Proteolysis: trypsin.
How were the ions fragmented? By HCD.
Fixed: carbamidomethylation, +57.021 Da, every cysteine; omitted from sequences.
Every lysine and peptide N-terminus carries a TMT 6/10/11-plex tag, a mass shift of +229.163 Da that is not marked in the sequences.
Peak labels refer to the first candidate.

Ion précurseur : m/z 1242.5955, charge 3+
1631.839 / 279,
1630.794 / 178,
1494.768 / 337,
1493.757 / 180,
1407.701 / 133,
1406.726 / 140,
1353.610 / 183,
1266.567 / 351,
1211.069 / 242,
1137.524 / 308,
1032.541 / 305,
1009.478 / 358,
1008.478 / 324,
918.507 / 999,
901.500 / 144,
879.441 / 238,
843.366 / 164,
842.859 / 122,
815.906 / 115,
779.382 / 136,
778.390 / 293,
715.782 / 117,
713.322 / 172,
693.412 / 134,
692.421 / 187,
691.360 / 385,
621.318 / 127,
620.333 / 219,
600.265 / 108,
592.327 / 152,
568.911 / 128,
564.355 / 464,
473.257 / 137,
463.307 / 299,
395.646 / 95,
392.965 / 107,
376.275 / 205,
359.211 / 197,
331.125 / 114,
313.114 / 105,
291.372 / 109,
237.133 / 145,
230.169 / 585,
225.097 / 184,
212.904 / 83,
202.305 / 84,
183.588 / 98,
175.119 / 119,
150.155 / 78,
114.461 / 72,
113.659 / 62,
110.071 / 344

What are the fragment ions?
| m/z | ion |
|---|---|
| 376.275 | y1 |
| 463.307 | y2 |
| 564.355 | y3 |
| 692.421 | y4 |
| 918.507 | y6 |
| 1032.541 | y7 |
| 1406.726 | y11 |
| 1493.757 | y12 |
| 1630.794 | y13 |
| 815.906 | y13²⁺ |
| 359.211 | b1 |
| 473.257 | b2 |
| 620.333 | b3 |
| 691.360 | b4 |
| 778.390 | b5 |
| 879.441 | b6 |
| 1008.478 | b7 |
| 1137.524 | b8 |
| 1266.567 | b9 |
| 1353.610 | b10 |
| 592.327 | a3 |
| 225.097 | int. HS |
| 237.133 | int. VH |
| 313.114 | int. SNE-H2O |
| 331.125 | int. SNE |
| 110.071 | imm. H |
| 230.169 | cleaved tag |
| 1009.478 | b7 13C |

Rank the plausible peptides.
ENFASTEEESSNESLLVHSSSSLNPEQTSK
Confidence: 90%